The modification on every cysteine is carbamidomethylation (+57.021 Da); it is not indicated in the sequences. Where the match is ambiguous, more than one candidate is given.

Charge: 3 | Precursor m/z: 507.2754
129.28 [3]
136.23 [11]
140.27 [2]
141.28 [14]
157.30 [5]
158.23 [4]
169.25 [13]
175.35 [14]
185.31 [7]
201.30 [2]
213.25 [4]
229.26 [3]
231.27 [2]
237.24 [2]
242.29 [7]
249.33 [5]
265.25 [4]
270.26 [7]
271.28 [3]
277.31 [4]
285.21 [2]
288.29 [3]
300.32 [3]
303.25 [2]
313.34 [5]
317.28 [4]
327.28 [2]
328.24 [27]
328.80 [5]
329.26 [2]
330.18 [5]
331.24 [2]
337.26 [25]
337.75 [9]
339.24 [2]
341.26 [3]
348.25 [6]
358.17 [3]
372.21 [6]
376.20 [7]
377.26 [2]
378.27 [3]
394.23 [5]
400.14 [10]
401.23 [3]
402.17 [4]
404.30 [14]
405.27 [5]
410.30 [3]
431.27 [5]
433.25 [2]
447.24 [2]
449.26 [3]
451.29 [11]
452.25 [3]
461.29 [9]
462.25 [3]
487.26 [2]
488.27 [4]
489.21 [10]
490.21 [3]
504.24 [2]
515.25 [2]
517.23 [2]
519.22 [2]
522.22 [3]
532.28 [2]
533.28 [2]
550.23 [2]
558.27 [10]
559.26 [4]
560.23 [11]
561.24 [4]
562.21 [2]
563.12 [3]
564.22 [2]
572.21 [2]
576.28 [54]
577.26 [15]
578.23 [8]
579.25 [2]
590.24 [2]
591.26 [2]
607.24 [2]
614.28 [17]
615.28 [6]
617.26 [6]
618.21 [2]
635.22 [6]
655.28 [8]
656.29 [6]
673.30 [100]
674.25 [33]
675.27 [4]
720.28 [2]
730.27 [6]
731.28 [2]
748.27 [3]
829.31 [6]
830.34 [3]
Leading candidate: ETYIALGVPATSAAR
Confidence: 99%
Other possibilities: nothing close
Monoisotopic mass: 1518.8042 Da | Mass error: +0.1 ppm | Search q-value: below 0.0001 | Species: Trichodesmium erythraeum | Observed mass: 1518.804 Da
Peaks accounted for:
136.23 → imm. Y
328.24 → y7-H2O++
337.26 → y7++
394.23 → b3
404.30 → y4
405.27 → y4 isotope
487.26 → y5-H2O
489.21 → b4-H2O
490.21 → b4-H2O isotope
558.27 → y6-H2O
560.23 → b5-H2O
561.24 → b5-H2O isotope
576.28 → y6
577.26 → y6 isotope
655.28 → y7-H2O
673.30 → y7 or b14++
748.27 → b7

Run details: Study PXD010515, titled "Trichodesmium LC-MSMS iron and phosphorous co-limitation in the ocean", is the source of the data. This one is from Trichodesmium erythraeum IMS101. Conditions of this sample: strain: IMS101. The peptides come from proteins digested with trypsin. Instrument of acquisition: Orbitrap Fusion. Low-resolution MS/MS; allow 0.5 m/z on fragment masses.